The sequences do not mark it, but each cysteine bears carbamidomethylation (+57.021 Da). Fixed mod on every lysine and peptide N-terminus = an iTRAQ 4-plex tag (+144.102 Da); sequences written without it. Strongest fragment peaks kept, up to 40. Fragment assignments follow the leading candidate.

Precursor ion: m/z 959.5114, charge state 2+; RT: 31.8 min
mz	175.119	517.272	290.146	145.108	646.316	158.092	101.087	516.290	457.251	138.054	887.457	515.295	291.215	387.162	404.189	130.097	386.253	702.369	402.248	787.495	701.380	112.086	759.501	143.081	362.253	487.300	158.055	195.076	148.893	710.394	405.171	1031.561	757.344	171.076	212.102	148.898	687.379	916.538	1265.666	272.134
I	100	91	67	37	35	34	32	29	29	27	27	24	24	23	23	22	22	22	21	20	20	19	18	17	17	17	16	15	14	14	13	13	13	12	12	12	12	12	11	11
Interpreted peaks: 175.119 y1 | 290.146 y2 | 404.189 y3 | 517.272 y4 | 646.316 y5 | 887.457 y7 | 702.369 y10^2 | 386.253 b2 | 515.295 b3 | 787.495 b4 | 916.538 b5 | 1031.561 b6 | 516.290 b6^2 | 701.380 b9^2 | 158.092 y1-NH3 | 272.134 y2-H2O | 387.162 y3-NH3 | 757.344 y6-NH3 | 487.300 a3 | 759.501 a4 | 402.248 internal EK | 112.086 imm. R-NH3 | 145.108 cleaved tag
Putative peptide: LQEKEDLQELNDR (confidence 99%)
Modifications: only the fixed ones
Elemental formula: C75[13C]6H136N22[15N]2O29
Calculated monoisotopic mass: 1917.0047 Da
Explained intensity: 70%
Bonds covered: 10 of 12
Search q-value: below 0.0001
From protein: Prelamin-A/C (LMNA, P02545)
Species: Homo sapiens
Order not shown by the fragments: L1-Q2, L7-Q8

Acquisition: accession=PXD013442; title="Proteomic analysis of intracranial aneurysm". Taxon: Homo sapiens. Recorded for this sample: material: brain vessel tissue; groups in itraq mix: control and three intracranial aneurysm subgroups (pooled). The digesting enzyme was trypsin. Fragmentation by HCD; spectra measured on LTQ Orbitrap.